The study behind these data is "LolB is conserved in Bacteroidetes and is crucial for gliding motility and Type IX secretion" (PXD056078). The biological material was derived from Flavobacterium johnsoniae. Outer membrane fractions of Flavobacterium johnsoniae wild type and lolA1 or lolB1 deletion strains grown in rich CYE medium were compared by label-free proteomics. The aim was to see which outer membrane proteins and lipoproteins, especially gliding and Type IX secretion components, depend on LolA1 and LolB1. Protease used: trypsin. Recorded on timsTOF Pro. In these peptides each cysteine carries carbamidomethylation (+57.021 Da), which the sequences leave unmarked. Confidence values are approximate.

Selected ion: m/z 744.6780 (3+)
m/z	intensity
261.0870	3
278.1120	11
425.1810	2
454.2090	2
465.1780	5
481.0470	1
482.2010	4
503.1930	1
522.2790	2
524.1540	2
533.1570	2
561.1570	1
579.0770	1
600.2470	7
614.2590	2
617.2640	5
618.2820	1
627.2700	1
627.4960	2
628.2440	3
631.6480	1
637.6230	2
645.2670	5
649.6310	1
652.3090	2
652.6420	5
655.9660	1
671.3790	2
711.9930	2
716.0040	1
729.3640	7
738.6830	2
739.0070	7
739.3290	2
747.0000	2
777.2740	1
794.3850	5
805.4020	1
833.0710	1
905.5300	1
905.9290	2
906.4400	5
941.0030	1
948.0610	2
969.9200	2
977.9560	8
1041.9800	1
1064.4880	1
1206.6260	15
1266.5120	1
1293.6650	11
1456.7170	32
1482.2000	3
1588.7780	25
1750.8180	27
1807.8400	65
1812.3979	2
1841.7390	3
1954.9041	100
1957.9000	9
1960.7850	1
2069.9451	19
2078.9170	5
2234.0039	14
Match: YNFGYMYSYSERPGTLAGR
How sure: confident
Molecular formula: C101H142N26O30S; Calculated monoisotopic mass: 2231.0106 Da; Intensity explained: 68%; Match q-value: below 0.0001; Source protein: tRNA-2-methylthio-N(6)-dimethylallyladenosine synthase (miaB, A5FIU2); Position in protein: 364-382; Protein's organism: Flavobacterium johnsoniae; Measured neutral mass: 2231.012 Da; Stretches of unproven order: Y1-N2, S10-R12, P13-R19
Interpreted peaks: 671.3790 y7, 522.2790 y10^2, 1206.6260 y11, 1293.6650 y12, 1456.7170 y13, 794.3850 y14^2, 1750.8180 y15, 1807.8400 y16, 1954.9041 y17, 977.9560 y17^2, 652.3090 y17^3, 278.1120 b2, 425.1810 b3, 482.2010 b4, 645.2670 b5, 261.0870 b2-NH3, 465.1780 b4-NH3, 628.2440 b5-NH3, 454.2090 a4, 738.6830 precursor-H2O^3, 739.0070 precursor-NH3^3, 652.6420 y17^3+i